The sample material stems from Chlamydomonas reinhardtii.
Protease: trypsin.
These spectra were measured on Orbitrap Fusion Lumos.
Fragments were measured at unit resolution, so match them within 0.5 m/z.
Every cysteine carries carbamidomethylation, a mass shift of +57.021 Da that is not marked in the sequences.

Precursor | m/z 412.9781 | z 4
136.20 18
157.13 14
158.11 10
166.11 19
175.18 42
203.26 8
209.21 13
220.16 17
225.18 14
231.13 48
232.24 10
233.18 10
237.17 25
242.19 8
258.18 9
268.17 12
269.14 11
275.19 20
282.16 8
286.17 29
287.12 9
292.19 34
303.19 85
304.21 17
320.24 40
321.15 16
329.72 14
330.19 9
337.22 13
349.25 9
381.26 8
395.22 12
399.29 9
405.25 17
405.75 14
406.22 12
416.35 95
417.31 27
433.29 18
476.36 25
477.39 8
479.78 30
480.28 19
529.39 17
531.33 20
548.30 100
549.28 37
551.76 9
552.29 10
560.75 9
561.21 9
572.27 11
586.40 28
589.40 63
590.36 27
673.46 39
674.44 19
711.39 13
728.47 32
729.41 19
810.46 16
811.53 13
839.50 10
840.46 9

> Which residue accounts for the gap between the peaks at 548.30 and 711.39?
Difference 163.09, in line with tyrosine (Y) (residue mass 163.06).

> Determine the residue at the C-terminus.
R = arginine.

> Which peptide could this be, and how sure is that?
RYIDYKHSGLLQR
Probability: 99%
Other candidates: n/a

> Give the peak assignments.
Y immonium = 136.20, y1-H2O = 157.13, y1 = 175.18, y2-NH3 = 286.17, a2 = 292.19, y2 = 303.19, b2 = 320.24, y6++ = 337.22, y3-NH3 = 399.29, y7++ = 405.75, y3 = 416.35, y3 isotope = 417.31, b3 = 433.29, b7-H2O++ = 479.78, y4 = 529.39, b4-NH3 = 531.33, b4 = 548.30, b4 isotope = 549.28, b9++ = 560.75, y5 = 586.40, y6 = 673.46, y6 isotope = 674.44, b5 = 711.39, y7 = 810.46, b6 = 839.50

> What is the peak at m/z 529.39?
Peak at m/z 529.39, assigned y4: the last 4 residues (LLQR), charge 1+.

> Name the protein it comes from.
Small ribosomal subunit protein bS18c (rps18, O20032), residues 77 to 89.

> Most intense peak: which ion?
m/z 548.30 is identified as b4, representing the first 4 residues (RYID), charge 1+.

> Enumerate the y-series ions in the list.
y1, y2, y3, y4, y5, y6 and y7.